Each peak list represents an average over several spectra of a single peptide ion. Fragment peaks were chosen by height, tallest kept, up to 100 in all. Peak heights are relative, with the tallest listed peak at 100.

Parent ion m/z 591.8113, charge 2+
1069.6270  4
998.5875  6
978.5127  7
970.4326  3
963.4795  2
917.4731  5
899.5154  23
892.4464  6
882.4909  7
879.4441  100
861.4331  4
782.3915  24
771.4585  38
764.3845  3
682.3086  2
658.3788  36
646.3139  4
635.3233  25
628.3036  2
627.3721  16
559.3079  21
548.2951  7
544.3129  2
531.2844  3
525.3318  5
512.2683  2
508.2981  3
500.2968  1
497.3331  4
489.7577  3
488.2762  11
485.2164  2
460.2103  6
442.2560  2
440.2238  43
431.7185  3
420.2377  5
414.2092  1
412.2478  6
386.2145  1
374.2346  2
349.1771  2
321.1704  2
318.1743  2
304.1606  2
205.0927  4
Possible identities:
  GFVPFSQVSSK [high]
Modified residues: none; Elemental formula: C55H83N13O16; Theoretical neutral mass: 1181.6081 Da; Order taken from the database: G1-F2, F5-Q7, S9-K11
Labelled peaks: 321.1704 [y3], 420.2377 [y4], 782.3915 [y7], 879.4441 [y8], 440.2238 [y8^2], 978.5127 [y9], 489.7577 [y9^2], 205.0927 [b2], 304.1606 [b3], 764.3845 [y7-H2O], 861.4331 [y8-H2O], 431.7185 [y8-NH3^2], 460.2103 [internal-PFSQ], 646.3139 [internal-PFSQVS]

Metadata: Taxon: Zea mays. The spectra were recorded with CID fragmentation.